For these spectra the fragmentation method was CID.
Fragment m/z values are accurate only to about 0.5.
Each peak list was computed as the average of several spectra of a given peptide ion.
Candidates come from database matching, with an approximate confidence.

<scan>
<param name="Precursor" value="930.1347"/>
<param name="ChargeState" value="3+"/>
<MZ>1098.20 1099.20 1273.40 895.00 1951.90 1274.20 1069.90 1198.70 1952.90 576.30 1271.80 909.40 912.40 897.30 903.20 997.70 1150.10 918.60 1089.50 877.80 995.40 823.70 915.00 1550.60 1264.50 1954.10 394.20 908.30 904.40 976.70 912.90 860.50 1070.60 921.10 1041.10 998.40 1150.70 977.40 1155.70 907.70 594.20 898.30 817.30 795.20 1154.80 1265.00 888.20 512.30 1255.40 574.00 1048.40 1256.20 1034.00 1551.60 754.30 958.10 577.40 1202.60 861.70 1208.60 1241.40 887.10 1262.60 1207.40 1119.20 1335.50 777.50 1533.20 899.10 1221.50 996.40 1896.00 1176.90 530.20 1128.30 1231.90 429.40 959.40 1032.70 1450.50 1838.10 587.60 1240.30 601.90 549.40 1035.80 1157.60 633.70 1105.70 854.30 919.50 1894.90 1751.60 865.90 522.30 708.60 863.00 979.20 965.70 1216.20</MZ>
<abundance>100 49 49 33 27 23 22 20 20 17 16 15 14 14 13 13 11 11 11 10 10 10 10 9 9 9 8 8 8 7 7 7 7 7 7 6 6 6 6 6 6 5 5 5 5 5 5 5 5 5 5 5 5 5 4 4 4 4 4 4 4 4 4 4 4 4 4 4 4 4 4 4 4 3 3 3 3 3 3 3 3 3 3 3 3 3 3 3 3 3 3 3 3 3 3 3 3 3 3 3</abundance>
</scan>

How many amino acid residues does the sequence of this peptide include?
It has 26 residues.

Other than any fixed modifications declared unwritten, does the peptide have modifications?
Yes. What should be reported: oxidation on M1 and oxidation on M3.

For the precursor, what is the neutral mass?
2787.382 Da, the result of (m/z minus 1.00728) times 3.

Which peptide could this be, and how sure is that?
M[+15.9949]VM[+15.9949]SIGGSTVDLDLVQIHPTGFVDPK (prob. 99%)

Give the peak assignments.
394.20 -> b3, 576.30 -> b5-H2O, 577.40 -> b5-H2O isotope, 594.20 -> b5, 795.20 -> b8, 860.50 -> y8, 897.30 -> y16²⁺, 977.40 -> b10-H2O, 995.40 -> b10, 996.40 -> b10 isotope, 997.70 -> y18²⁺ or y9, 1041.10 -> y19²⁺, 1069.90 -> y20²⁺, 1089.50 -> y21-NH3²⁺ or y21-H2O²⁺, 1098.20 -> y21²⁺, 1154.80 -> y22²⁺, 1264.50 -> b24-H2O²⁺ or b24-NH3²⁺, 1271.80 -> y24²⁺, 1273.40 -> b24²⁺, 1550.60 -> b15, 1551.60 -> b15 isotope